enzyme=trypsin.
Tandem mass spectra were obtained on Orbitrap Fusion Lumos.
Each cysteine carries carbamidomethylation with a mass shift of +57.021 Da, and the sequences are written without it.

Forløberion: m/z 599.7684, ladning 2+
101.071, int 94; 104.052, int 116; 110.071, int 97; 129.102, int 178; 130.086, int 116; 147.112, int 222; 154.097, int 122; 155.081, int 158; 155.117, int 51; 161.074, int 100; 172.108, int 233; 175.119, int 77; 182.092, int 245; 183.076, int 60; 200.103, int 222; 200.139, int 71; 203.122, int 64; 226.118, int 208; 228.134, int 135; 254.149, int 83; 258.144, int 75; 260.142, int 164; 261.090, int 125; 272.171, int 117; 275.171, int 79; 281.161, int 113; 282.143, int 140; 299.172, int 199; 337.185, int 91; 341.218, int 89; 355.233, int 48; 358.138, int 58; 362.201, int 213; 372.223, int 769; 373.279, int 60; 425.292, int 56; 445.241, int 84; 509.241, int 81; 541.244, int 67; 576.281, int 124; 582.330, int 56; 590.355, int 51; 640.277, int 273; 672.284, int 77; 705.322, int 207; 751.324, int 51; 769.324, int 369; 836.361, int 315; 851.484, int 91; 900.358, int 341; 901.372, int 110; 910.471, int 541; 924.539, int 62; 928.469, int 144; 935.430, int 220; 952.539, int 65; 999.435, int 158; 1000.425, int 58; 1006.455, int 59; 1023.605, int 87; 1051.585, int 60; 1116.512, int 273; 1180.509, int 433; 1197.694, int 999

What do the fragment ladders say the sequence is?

Given a precursor m/z of 599.7684 and a charge of 2+, the neutral mass equals 1197.522 Da.

y ladder, starting at 19.018 for water plus a proton, read from the C-terminus:
y1 147.112: +128.094 = K
y2 275.171: +128.059 = Q
y3 362.201: +87.030 = S
y4 509.241: +147.040 = M(+15.99)
y5 640.277: +131.036 = M
y6 769.324: +129.047 = E
y7 900.358: +131.034 = M
y8 999.435: +99.077 = V
Whole peptide (MH+) minus the last y ion: 199.09 = maybe A + Q; order not shown

b ions: N-terminus first, starting mass one proton (1.007):
b2 200.103: +199.096 = maybe A + Q; order not shown
b3 299.172: +99.069 = V

The steps fix {199.096}VMEMM(ox)SQK, where a mass stands for residues that they leave open.

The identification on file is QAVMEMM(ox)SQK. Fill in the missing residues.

199.096 Da is QA, whose residues add up to 199.096.
The whole peptide comes to 1197.519 Da, against 1197.522 measured.

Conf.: almost certain, 98%
Peak labels: a1 101.071, imm M 104.052, y1-18 129.102, y1-17 130.086, y1 147.112, a2 172.108, b2-18 182.092, b2-17 183.076, b2 200.103, y2-17 258.144, y2 275.171, b3-18 281.161, b3-17 282.143, b3 299.172, y3 362.201, y4-64 445.241, y4 509.241, b5-18 541.244, y5-64 576.281, y5 640.277, b6-18 672.284, y6-64 705.322, y6-18 751.324, y6 769.324, y7-64 836.361, y7 900.358, y8-64 935.430, y8 999.435